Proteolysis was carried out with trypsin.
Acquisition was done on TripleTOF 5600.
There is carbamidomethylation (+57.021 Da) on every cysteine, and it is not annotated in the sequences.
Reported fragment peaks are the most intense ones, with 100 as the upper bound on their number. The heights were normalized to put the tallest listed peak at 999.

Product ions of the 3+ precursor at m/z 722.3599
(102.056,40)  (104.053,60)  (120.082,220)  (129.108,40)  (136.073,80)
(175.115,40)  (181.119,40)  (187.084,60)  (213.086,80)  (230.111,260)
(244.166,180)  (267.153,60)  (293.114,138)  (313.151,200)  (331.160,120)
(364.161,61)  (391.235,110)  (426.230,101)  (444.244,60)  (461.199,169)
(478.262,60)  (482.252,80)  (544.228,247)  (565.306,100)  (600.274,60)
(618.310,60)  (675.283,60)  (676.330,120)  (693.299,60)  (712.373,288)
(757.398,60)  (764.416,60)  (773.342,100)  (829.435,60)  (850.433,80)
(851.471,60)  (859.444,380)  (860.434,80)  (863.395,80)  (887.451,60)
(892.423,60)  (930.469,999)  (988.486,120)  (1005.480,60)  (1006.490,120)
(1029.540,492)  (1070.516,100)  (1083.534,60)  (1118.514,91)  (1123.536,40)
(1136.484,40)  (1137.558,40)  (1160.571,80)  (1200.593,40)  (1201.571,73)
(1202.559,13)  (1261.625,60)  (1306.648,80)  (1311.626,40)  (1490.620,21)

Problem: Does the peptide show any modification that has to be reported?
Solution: Negative.

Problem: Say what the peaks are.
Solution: 244.166 (y2 +PK), 391.235 (y3 +F), 478.262 (y4 +S), 565.306 (y5 +S), 712.373 (y6 +F), 859.444 (y7 +F), 930.469 (y8 +A), 1029.540 (y9 +V), 1160.571 (y10 +M), 1261.625 (y11 +T), 230.111 (b2 +TQ), 331.160 (b3 +T), 444.244 (b4 +I), 1005.480 (b9), 1306.648 (b12 +MVA), 213.086 (b2-17), 313.151 (b3-18), 426.230 (b4-18), 757.398 (b7-18), 1118.514 (b10-18), 293.114 (int. YE), 461.199 (int. PAYE), 102.056 (Imm-E), 104.053 (Imm-M), 120.082 (Imm-F), 136.073 (Imm-Y)

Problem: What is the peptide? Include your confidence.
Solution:
  TQTIPAYETMVAFFSSFPK, 0.99

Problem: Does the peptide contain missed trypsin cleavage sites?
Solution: None.

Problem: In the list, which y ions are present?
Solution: y2, y3, y4, y5, y6, y7, y8, y9, y10 and y11.